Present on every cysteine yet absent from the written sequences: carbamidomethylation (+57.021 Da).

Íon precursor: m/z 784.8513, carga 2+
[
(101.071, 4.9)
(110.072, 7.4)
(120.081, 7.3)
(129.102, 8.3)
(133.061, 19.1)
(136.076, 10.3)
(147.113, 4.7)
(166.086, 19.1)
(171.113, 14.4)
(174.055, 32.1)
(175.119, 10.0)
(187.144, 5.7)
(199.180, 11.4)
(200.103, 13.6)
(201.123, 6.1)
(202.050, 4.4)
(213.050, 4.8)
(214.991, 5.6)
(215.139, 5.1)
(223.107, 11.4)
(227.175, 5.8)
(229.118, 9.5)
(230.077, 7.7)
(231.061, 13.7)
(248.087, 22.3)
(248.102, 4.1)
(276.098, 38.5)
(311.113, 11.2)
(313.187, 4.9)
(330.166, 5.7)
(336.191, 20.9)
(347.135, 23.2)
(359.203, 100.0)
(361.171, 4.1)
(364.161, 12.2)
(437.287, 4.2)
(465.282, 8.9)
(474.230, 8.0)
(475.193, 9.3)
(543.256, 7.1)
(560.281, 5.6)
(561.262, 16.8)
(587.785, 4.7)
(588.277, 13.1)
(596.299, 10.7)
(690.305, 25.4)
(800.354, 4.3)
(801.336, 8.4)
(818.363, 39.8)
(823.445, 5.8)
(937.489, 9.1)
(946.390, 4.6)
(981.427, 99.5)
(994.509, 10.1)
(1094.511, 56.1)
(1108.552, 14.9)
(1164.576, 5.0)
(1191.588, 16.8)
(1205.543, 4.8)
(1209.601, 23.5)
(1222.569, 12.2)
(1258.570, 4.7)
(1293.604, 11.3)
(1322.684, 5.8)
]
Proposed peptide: GW(diox)AQLYQESDPSR [probable, 90%]
Modifications: dioxidation on W2 | Chemical formula: C67H97N19O25 | Theoretical neutral mass: 1567.6903 Da | Precursor mass error: -1.4 ppm | Explained intensity: 57% | Cleavages seen: 10 of 12 | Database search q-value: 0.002
Interpreted peaks:
imm Q: 101.07
imm Y: 136.08
y1: 175.12
AQ internal: 200.10
a2: 248.10
b2: 276.10
AQL internal: 313.19
b3: 347.14
y3: 359.20
y4: 474.23
b4: 475.19
y5-H2O: 543.26
a5: 560.28
y5: 561.26
b5: 588.28
y6: 690.31
y7-H2O: 800.35
y7-NH3: 801.34
y7: 818.36
y8: 981.43
y9: 1094.51
y10-NH3: 1205.54
y10: 1222.57
y11: 1293.60

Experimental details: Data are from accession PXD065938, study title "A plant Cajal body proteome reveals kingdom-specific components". The sample is from Nicotiana benthamiana. Sample conditions: material: leaf; extract: streptavidin-enriched biotinylated proteins; treatment: biotin labelling; method: Q Exactive HF, top7; pooled peak list. The sample was digested using trypsin. Multiply charged fragments may be listed at their singly charged m/z, since the data were charge-deconvoluted.